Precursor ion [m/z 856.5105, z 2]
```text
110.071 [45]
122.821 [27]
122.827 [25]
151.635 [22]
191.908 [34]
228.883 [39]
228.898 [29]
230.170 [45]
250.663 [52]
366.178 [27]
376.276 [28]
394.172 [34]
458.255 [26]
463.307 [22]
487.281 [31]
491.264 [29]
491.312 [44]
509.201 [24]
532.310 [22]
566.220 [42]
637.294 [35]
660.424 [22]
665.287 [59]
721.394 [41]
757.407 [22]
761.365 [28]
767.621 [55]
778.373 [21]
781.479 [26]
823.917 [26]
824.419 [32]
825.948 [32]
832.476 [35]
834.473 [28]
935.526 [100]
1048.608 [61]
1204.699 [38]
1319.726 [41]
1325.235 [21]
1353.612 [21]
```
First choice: (tmt)-NNPILVGDAGVGK(tmt)
Assignment confidence: probable, 90%
Modified residues: a TMT 6/10/11-plex tag on the N-terminus and a TMT 6/10/11-plex tag on K13
Chemical formula: C70[13C]8H132N18[15N]2O22
Theoretical neutral mass: 1711.0034 Da
Cleavages seen: 5 of 12
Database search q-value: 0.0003
Observed mass: 1711.006 Da
What each peak is: intact tag = 230.170 | b12-NH3 = 1319.726 | y7 = 832.476 | y1 = 376.276 | b5 = 781.479 | b2 = 458.255 | y5 = 660.424

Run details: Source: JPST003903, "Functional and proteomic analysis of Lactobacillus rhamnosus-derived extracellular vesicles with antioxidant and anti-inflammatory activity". Sampled organism(s): Lacticaseibacillus rhamnosus. Sample conditions: strain: BS-Pro-8 (KCTC 15876BP); material: bacterial vesicles (extracellular vesicles and cell-derived vesicles, pooled); method: TMT 6-plex, nano-LC C18, Orbitrap Exploris 480; tmt channels: extracellular vesicles and cell-derived vesicles. The digest was prepared with trypsin. Fragmentation: HCD.